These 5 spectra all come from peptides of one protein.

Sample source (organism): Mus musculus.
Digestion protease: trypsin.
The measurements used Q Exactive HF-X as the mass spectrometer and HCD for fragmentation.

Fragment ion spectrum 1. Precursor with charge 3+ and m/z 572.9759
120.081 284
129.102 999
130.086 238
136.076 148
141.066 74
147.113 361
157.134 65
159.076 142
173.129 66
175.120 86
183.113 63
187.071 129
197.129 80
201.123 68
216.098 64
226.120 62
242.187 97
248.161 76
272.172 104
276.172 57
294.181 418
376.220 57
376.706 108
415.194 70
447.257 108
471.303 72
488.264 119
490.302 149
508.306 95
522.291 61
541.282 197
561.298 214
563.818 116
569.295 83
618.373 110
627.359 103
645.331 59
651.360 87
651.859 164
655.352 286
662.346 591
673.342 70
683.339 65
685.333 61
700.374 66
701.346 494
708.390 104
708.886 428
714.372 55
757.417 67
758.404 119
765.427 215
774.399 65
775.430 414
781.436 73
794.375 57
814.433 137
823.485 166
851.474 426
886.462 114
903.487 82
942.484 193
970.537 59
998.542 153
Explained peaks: y1-H2O = 129.102, y1-NH3 = 130.086, y1 = 147.113, b2 = 242.187, y2 = 248.161, y3 = 376.220, internal TNAQ = 415.194, y4 = 447.257, y5 = 561.298, b6-NH3 = 569.295, y6 = 662.346, b7-H2O = 683.339, b7 = 701.346, y7-H2O = 757.417, y7-NH3 = 758.404, y7 = 775.430, b8 = 814.433, y8-NH3 = 886.462, y8 = 903.487, b9 = 942.484
Call: LKAADSDLQITNAQTK
Reliability: confident

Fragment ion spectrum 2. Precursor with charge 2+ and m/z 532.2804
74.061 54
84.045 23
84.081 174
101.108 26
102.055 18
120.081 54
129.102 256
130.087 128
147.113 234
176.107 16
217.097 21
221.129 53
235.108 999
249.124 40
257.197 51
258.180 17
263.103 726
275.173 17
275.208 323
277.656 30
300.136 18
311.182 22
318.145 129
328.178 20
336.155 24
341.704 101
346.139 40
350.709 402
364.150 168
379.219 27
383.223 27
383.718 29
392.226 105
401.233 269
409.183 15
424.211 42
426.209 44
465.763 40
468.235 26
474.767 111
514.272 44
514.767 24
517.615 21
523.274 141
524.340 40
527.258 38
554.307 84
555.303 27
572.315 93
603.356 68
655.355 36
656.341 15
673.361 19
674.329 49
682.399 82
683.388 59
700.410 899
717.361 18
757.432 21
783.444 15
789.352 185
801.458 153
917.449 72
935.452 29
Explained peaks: Imm-T = 74.061, Imm-K-NH3 = 84.081, Imm-K = 101.108, Imm-F = 120.081, y1-H2O = 129.102, y1-NH3 = 130.087, y1 = 147.113, internal FT-CO = 221.129, a2 = 235.108, internal FT = 249.124, y2-H2O = 257.197, y2-NH3 = 258.180, b2 = 263.103, y2 = 275.208, internal PGR = 311.182, a3 = 336.155, y6-H2O^2+ = 341.704, b3-H2O = 346.139, y6^2+ = 350.709, b3 = 364.150, y7-H2O^2+ = 392.226, y7^2+ = 401.233, internal PGRD = 426.209, y8-H2O^2+ = 465.763, y8^2+ = 474.767, p-H2O^2+ = 523.274, internal PGRDK = 554.307, y5 = 603.356, b6 = 674.329, y6-H2O = 682.399, y6-NH3 = 683.388, y6 = 700.410, y7-H2O = 783.444, b7 = 789.352, y7 = 801.458, b8 = 917.449
Call: DFTPGRDKK
Reliability: confident

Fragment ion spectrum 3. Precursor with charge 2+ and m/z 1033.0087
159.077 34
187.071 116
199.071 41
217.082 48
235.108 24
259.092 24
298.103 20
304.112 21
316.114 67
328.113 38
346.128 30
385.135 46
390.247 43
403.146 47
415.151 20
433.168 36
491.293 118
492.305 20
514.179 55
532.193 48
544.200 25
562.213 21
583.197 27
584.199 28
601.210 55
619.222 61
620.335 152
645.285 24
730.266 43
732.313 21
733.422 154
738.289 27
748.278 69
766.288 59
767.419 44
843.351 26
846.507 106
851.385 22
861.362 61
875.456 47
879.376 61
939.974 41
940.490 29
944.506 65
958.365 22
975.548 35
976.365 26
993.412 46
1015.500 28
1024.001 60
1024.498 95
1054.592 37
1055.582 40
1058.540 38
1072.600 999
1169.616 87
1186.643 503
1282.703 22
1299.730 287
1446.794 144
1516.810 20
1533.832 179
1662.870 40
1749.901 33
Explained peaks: a2 = 159.077, b2 = 187.071, internal ES-H2O = 199.071, internal ES = 217.082, internal SF = 235.108, internal EE = 259.092, b3-H2O = 298.103, internal SES = 304.112, b3 = 316.114, b4-H2O = 385.135, y3 = 390.247, b4 = 403.146, y4 = 491.293, b5-H2O = 514.179, b5 = 532.193, b6-H2O = 601.210, b6 = 619.222, y5 = 620.335, y6 = 733.422, b7-H2O = 748.278, b7 = 766.288, y13^2+ = 767.419, y7 = 846.507, a8 = 851.385, b8-H2O = 861.362, y15^2+ = 875.456, b8 = 879.376, y16^2+ = 939.974, y8 = 975.548, b9 = 993.412, p-H2O^2+ = 1024.001, p-NH3^2+ = 1024.498, y9-H2O = 1054.592, y9-NH3 = 1055.582, y9 = 1072.600, y10-NH3 = 1169.616, y10 = 1186.643, y11-NH3 = 1282.703, y11 = 1299.730, y12 = 1446.794, y13-NH3 = 1516.810, y13 = 1533.832, y14 = 1662.870, y15 = 1749.901
Call: GEESESFLNPELLETSRK
Reliability: confident

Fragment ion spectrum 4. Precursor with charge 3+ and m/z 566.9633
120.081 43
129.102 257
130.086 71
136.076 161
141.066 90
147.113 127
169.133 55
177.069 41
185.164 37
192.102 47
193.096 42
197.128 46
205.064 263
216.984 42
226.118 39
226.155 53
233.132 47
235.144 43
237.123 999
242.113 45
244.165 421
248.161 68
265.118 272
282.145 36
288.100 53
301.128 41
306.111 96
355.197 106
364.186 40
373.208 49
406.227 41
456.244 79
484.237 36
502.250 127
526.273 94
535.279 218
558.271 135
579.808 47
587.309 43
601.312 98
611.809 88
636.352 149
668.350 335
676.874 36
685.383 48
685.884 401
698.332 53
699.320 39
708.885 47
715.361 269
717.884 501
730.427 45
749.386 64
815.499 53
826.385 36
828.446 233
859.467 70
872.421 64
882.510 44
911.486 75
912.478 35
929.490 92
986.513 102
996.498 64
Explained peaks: y1-H2O = 129.102, y1-NH3 = 130.086, Imm-Y = 136.076, y1 = 147.113, a2 = 237.123, y2 = 248.161, b2 = 265.118, b3 = 364.186, y4 = 406.227, y11-CH4SO^2+ = 579.808, y11^2+ = 611.809, y12-CH4SO^2+ = 636.352, y12^2+ = 668.350, y7-CH4SO = 685.383, y13-CH4SO^2+ = 685.884, y13-H2O^2+ = 708.885, y13^2+ = 717.884, y7 = 749.386
Call: TYVISRTEPVM[+15.9949]GTTK
Reliability: confident
Likely co-fragmented peptide: M[+15.9949]GTLNVEEPK/2 at m/z 567.28, with b2 = 205.064, y2 = 244.165, b3 = 306.111, y3 = 373.208, y4 = 502.250, y6 = 715.361, y7 = 828.446, y8 = 929.490, y9 = 986.513

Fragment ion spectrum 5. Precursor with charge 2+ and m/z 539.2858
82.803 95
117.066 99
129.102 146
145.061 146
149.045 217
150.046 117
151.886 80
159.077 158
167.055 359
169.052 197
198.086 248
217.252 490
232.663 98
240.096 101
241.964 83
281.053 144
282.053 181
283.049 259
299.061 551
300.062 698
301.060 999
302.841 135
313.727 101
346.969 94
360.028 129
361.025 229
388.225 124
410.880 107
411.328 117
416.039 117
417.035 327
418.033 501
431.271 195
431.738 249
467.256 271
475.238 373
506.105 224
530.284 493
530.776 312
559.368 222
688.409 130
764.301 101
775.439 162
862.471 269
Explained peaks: a2 = 117.066, y1-H2O = 129.102, b2 = 145.061, b3-H2O = 198.086, y7^2+ = 388.225, y4 = 431.271, y8^2+ = 431.738, y9^2+ = 467.256, p-H2O^2+ = 530.284, p-NH3^2+ = 530.776, y5 = 559.368, y6 = 688.409, y7 = 775.439, y8 = 862.471
Call: GSASSEKGRAK
Reliability: confident

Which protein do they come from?
E3 ubiquitin-protein ligase RBBP6 (Rbbp6, P97868).